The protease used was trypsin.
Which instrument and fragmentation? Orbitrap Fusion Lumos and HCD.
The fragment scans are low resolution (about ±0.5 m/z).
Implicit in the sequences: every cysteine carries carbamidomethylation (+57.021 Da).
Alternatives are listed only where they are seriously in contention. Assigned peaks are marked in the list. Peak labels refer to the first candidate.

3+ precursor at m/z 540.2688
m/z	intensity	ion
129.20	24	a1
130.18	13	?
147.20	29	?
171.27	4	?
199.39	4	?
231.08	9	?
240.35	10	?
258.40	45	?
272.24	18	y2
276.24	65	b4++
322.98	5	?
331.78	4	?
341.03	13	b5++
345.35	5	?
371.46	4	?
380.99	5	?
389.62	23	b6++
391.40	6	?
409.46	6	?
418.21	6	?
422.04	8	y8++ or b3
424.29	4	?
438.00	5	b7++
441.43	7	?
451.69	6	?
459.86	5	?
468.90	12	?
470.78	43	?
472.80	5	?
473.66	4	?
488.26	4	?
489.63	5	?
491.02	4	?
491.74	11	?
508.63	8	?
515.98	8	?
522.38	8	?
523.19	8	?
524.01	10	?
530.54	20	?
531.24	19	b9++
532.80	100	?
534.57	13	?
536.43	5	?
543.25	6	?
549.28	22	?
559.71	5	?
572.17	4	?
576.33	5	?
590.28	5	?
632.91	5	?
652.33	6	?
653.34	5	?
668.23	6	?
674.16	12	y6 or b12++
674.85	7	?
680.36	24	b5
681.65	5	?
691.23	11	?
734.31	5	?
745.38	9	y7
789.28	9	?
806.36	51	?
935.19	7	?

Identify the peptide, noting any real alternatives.
RKHEEPPADSAEPR - 0.99

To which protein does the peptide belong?
Tubby-related protein 1 (Tulp1, Q9Z273, Mus musculus), residues 64 to 77.

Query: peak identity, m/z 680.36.
The identity of the m/z 680.36 peak is b5: the first 5 residues (RKHEE), charge 1+.

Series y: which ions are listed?
y2 and y7.